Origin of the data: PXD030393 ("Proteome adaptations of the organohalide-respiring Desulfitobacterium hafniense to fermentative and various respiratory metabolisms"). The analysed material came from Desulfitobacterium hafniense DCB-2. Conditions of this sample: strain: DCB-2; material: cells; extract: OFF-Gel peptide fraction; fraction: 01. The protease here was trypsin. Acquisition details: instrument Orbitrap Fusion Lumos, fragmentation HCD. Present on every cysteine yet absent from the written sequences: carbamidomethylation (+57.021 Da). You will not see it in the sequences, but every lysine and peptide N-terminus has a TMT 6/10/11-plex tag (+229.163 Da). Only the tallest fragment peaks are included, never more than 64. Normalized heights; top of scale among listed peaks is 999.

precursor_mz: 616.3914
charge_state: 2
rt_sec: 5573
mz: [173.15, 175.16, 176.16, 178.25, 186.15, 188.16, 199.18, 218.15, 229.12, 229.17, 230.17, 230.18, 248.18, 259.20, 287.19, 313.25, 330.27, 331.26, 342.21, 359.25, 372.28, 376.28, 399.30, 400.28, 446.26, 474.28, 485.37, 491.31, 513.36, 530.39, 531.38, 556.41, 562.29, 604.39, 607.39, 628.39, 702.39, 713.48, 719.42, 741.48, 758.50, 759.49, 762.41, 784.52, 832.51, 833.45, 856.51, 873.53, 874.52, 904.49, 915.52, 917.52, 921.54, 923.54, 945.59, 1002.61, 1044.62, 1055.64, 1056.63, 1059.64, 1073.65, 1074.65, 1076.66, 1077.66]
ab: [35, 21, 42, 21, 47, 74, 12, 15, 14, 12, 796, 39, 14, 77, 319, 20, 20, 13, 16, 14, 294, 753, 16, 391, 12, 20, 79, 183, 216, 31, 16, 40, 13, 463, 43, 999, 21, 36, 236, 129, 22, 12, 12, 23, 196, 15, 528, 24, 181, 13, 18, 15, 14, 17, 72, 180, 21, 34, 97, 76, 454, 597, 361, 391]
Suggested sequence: GLLDLDK
Match probability: 0.99
Mods: only the fixed ones
Precursor mass error: +7.6 ppm
Backbone bonds with an ion: 6 of 6
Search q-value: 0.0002
Protein: Valine--tRNA ligase (valS, B8FVG4)
Residues: 811-817
Species: Desulfitobacterium hafniense
Order taken from the database: none
Peaks accounted for:
y1 376.28
y2 491.31
y3 604.39
y4 719.42
y5 832.51
y6 945.59
b1 287.19
b2 400.28
b3 513.36
b4 628.39
b5 741.48
b6 856.51
y1-NH3 359.25
y2-NH3 474.28
y4-NH3 702.39
a1 259.20
a2 372.28
a3 485.37
a5 713.48
parent-H2O²⁺ 607.39
int LD 229.12
int LLD 342.21
whole tag 230.17